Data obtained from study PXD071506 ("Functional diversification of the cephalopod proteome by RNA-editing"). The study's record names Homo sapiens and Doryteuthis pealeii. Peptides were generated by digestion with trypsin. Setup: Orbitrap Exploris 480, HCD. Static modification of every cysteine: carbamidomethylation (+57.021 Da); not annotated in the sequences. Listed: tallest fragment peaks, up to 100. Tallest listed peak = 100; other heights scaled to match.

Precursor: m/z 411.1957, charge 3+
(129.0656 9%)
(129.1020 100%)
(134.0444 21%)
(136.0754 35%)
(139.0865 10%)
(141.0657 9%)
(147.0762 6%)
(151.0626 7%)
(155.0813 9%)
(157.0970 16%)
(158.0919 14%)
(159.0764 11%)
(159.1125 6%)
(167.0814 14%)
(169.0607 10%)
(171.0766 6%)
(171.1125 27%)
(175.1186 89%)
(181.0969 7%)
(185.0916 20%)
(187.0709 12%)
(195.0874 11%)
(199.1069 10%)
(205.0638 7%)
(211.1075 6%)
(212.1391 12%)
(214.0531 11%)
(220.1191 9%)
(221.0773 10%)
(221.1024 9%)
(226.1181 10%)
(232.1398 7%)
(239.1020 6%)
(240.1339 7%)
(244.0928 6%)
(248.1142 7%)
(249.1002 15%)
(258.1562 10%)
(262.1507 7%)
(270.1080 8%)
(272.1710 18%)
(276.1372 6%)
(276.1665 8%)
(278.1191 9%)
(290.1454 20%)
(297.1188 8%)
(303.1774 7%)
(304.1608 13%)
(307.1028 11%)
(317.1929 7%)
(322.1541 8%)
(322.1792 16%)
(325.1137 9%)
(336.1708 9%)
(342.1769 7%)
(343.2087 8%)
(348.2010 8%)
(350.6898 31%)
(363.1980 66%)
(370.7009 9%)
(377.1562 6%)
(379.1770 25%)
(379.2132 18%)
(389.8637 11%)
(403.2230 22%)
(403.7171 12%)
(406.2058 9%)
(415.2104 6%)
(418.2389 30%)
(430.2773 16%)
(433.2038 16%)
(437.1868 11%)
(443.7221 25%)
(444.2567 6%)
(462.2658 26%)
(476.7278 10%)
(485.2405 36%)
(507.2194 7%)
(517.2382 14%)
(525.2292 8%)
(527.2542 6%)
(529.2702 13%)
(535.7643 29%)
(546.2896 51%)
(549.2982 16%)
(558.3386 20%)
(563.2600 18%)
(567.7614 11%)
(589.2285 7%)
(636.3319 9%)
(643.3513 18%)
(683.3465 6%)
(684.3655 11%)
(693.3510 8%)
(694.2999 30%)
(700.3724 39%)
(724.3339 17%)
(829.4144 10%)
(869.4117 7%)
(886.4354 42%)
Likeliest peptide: PTM[+15.9949]GEGPQKDR, probability 0.99
Elemental formula: C49H82N16O19S
Monoisotopic mass: 1230.5663 Da
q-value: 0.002
Protein match: Sec1-like protein (O62547)
Position in protein: 214-224
Neutral mass: 1230.565 Da
Cleavage: one end was not made by the enzyme
Residues whose order the peaks leave open: P7-Q8
Ion assignments: y1 +R at 175.1186 | y2 +D at 290.1454 | y3 +K at 418.2389 | y5 +PQ at 643.3513 | y5++ at 322.1792 | y6 +G at 700.3724 | y6++ at 350.6898 | y7 +E at 829.4144 | y7++ at 415.2104 | y8 +G at 886.4354 | y8++ at 443.7221 | y9++ +M[+15.9949] at 517.2382 | y10++ +T at 567.7614 | b2 +PT at 199.1069 | b6 at 589.2285 | y1-NH3 at 158.0919 | y4-NH3 at 529.2702 | y6-NH3 at 683.3465 | y6-NH3++ at 342.1769 | y7-H2O++ at 406.2058 | y8-NH3 at 869.4117 | y9-CH4SO++ at 485.2405 | y10-CH4SO++ at 535.7643 | b2-H2O at 181.0969 | b6-CH4SO at 525.2292 | a2 at 171.1125 | parent-CH4SO+++ at 389.8637 | GEG internal at 244.0928